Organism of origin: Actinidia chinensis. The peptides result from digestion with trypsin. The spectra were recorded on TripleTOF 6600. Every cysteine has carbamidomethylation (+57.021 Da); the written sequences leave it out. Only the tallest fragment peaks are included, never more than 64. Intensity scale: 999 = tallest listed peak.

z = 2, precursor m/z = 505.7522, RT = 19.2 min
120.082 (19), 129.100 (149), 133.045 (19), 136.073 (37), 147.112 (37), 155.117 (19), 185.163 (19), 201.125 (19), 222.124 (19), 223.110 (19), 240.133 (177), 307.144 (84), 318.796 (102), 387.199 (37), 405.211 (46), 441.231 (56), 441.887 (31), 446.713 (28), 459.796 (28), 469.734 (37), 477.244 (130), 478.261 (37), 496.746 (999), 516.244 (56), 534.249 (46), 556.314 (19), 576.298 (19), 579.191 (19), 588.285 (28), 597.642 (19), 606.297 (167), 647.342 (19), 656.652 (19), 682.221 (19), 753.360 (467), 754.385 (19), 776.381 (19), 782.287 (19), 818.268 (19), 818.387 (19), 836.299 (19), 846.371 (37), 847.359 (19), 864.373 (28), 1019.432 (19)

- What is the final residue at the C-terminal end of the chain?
  Lysine, written K.

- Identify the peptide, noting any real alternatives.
  * EKFEGLCK | firm

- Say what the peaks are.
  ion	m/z
parent-H2O^2	496.746
y6	753.360
b2-H2O	240.133
y5	606.297
y4	477.244
y2	307.144
y7^2	441.231
b4-H2O	516.244
b3	405.211
b4	534.249
y1	147.112
b3-H2O	387.199
b7-H2O	846.371
y5-H2O	588.285
imm F	120.082
b7-NH3	847.359

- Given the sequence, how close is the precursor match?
  The calculated m/z is 505.7524, so the error is -0.4 ppm.

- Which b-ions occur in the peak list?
  b3 and b4.

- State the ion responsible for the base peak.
  Ion: parent-H2O^2. m/z: 496.746. Corresponds to the whole peptide after loss of water.